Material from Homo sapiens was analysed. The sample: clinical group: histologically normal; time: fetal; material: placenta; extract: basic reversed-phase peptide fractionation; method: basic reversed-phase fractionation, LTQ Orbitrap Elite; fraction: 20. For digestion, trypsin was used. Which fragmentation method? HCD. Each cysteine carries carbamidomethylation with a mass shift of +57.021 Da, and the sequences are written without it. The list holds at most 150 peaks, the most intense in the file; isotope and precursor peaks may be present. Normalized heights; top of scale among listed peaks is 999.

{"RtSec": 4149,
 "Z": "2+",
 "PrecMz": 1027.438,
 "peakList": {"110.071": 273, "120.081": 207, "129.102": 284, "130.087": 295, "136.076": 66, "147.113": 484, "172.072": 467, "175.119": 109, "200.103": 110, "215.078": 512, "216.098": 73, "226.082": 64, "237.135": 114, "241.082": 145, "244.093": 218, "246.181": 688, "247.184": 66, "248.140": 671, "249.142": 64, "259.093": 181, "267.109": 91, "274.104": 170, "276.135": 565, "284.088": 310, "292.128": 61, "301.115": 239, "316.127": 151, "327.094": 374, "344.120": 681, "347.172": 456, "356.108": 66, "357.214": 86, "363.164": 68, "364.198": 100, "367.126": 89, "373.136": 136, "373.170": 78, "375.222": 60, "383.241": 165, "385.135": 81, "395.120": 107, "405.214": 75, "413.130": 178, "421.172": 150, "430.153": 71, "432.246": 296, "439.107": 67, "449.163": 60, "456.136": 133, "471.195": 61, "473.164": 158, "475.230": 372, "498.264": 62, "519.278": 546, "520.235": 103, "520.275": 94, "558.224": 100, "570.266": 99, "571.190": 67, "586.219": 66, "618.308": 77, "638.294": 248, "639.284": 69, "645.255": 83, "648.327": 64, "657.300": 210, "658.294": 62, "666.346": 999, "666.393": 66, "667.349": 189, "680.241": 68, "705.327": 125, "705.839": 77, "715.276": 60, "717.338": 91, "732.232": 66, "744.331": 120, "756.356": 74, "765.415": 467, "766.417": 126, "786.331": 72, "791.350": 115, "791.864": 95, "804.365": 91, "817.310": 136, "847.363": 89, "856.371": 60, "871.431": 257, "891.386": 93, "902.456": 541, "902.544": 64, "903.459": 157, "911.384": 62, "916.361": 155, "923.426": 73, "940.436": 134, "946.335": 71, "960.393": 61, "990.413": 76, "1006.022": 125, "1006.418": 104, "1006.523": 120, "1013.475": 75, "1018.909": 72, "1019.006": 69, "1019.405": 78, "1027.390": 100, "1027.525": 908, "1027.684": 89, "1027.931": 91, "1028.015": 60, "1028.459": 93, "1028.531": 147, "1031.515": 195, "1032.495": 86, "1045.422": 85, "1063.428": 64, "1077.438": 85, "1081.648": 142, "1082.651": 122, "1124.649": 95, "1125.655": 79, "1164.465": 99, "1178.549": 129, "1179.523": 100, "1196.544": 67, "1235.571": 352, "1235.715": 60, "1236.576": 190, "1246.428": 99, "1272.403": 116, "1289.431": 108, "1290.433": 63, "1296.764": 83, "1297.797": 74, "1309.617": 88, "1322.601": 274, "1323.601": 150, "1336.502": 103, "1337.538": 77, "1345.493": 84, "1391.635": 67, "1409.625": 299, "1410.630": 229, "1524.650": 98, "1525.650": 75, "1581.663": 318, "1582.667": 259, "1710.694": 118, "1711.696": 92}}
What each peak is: 110.071 immonium H | 120.081 immonium F | 129.102 y1-H2O | 130.087 y1-NH3 | 147.113 y1 | 215.078 b2 | 246.181 y2 | 247.184 y2 isotope | 274.104 int SGE | 292.128 int SGF | 316.127 a3 | 327.094 b3-NH3 | 344.120 b3 | 357.214 y3-H2O | 373.136 int NEE | 373.170 int SGEV | 375.222 y3 | 421.172 int SGFE | 432.246 y4 | 456.136 b4-NH3 | 471.195 int GFEH | 473.164 b4 | 519.278 y5 | 618.308 y11++ | 666.346 y6 | 667.349 y6 isotope | 765.415 y7 | 766.417 y7 isotope | 1031.515 y9
Proposed peptide: (carb)-GNEEGDSSGFEHVFSGEVK
Confidence: 0.99
Competing matches: none in contention
Formula: C86H124N24O35
Calculated mass: 2052.8661 Da
Matched intensity: 32%
Protein's organism: Homo sapiens
Residues whose order the peaks leave open: G1-N2, G5-S8, G9-F10, E11-H12